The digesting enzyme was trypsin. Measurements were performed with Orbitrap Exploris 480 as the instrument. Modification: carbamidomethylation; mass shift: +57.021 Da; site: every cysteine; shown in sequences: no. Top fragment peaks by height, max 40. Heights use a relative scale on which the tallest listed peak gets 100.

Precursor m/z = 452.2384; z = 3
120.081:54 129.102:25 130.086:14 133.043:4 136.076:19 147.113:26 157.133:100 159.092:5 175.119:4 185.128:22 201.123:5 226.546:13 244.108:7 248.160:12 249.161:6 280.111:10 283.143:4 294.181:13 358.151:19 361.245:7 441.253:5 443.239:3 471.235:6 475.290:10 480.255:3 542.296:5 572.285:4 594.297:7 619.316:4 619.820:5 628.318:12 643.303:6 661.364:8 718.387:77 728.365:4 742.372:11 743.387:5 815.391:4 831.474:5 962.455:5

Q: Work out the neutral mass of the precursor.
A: M = (m/z − 1.00728) × 3 = 1353.693 Da.

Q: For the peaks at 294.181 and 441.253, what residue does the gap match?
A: A difference of 147.072 is observed; it matches phenylalanine (F), residue mass 147.068.

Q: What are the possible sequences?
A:
1. VERLEDATFFK (firm)

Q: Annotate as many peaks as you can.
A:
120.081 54 Imm-F
129.102 25 y1-H2O+
130.086 14 y1-NH3+
133.043 4 unknown
136.076 19 unknown
147.113 26 y1+
157.133 100 unknown
159.092 5 unknown
175.119 4 unknown
185.128 22 unknown
201.123 5 a2+
226.546 13 unknown
244.108 7 unknown
248.160 12 unknown
249.161 6 unknown
280.111 10 unknown
283.143 4 unknown
294.181 13 y2+
358.151 19 unknown
361.245 7 unknown
441.253 5 y3+
443.239 3 unknown
471.235 6 unknown
475.290 10 unknown
480.255 3 unknown
542.296 5 y4+
572.285 4 unknown
594.297 7 unknown
619.316 4 y10-H2O++
619.820 5 y10-H2O++ iso1
628.318 12 y10++
643.303 6 unknown
661.364 8 unknown
718.387 77 unknown
728.365 4 y6+
742.372 11 b6+
743.387 5 unknown
815.391 4 unknown
831.474 5 unknown
962.455 5 unknown
Looks chimeric with: ALGWNITK, 2+, precursor 451.76. Ions: 185.128 = b2+; 248.160 = y2+; 361.245 = y3+; 475.290 = y4+; 661.364 = y5+; 718.387 = y6+; 831.474 = y7+